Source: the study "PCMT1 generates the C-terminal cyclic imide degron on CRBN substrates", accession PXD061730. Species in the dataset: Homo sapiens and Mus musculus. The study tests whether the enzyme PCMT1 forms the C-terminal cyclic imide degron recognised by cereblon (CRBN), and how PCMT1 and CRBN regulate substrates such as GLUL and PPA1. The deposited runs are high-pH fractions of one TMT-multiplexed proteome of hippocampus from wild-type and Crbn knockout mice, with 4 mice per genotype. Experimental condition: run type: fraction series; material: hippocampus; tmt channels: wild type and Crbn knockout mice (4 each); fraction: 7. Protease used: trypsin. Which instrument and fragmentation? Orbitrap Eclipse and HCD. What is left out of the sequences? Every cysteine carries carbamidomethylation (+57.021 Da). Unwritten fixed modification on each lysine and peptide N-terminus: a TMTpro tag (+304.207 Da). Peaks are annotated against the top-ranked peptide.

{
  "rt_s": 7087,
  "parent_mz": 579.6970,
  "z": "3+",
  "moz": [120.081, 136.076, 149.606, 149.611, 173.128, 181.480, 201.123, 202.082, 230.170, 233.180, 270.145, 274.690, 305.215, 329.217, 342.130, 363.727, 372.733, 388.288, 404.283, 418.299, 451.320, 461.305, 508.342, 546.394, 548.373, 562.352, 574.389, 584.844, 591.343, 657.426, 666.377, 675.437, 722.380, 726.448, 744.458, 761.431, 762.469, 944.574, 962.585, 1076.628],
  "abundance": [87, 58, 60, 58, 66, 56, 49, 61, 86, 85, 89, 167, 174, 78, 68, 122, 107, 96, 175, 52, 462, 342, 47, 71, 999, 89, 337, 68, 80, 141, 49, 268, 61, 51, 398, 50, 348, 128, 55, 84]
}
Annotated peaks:
m/z 451.320: y1
m/z 548.373: y2
m/z 274.690: y2(2+)
m/z 404.283: b1
m/z 461.305: b2
m/z 574.389: b3
m/z 675.437: b4
m/z 762.469: b5
m/z 962.585: b7
m/z 1076.628: b8
m/z 657.426: b4-H2O
m/z 744.458: b5-H2O
m/z 944.574: b7-H2O
m/z 546.394: a3
m/z 173.128: int SI-CO
m/z 201.123: int SI
m/z 202.082: int SN
m/z 305.215: tag ion
Peptide: VGLTSISNLPK [99%]
Formula: C66[13C]14H139N15[15N]4O22
Calculated monoisotopic mass: 1736.0693 Da
Matched intensity: 73%
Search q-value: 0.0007
Protein match: Acidic leucine-rich nuclear phosphoprotein 32 family member A (Anp32a, O35381)
Protein positions: 52-62
Protein's organism: Mus musculus
Neutral mass: 1736.069 Da
Stretches of unproven order: I6-S7